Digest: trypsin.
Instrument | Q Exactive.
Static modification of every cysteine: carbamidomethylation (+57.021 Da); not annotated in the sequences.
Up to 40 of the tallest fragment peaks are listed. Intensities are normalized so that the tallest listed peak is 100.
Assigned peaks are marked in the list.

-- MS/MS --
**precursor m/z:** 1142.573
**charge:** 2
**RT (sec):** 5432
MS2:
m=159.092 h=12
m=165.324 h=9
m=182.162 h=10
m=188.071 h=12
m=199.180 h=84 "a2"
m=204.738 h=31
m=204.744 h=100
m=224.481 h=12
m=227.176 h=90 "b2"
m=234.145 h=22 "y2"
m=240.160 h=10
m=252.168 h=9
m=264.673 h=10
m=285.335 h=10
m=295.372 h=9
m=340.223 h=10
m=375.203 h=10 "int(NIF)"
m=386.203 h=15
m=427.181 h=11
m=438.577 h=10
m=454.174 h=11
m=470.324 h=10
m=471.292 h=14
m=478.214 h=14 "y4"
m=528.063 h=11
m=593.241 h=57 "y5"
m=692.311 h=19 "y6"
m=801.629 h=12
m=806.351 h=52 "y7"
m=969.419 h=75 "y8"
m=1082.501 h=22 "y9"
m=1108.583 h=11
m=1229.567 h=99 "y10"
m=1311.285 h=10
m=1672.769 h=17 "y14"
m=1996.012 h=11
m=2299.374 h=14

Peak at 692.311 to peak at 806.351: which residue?
The two peaks differ by 114.040; this matches asparagine (N), residue mass 114.043.

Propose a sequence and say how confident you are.
LLASGGLDTNIFIYNVDDESK
Assignment confidence: confident, 99%

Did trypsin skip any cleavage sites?
No site was missed.

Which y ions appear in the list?
y2, y4, y5, y6, y7, y8, y9, y10 and y14.